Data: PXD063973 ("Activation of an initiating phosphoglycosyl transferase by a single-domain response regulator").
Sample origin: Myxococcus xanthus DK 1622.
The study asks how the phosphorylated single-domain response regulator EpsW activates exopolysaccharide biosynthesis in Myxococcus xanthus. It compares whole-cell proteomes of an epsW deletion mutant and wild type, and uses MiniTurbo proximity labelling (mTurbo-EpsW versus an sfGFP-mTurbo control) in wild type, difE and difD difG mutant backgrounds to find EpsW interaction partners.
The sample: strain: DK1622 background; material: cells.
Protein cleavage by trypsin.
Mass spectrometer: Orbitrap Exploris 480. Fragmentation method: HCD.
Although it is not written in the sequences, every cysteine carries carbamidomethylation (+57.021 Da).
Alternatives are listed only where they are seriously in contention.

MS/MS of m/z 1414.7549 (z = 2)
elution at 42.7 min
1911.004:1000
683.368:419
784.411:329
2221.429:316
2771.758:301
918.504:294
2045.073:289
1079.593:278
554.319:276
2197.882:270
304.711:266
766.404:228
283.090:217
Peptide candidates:
  LPTEIETPVVEKFDIGAAPIMTLSLSG [low]
Neutral mass: 2827.495 Da
Assigned peaks:
mz,ion
918.504,y9
2045.073,y20
554.319,b5
683.368,b6
784.411,b7
1079.593,b10
1911.004,b18
766.404,b7-H2O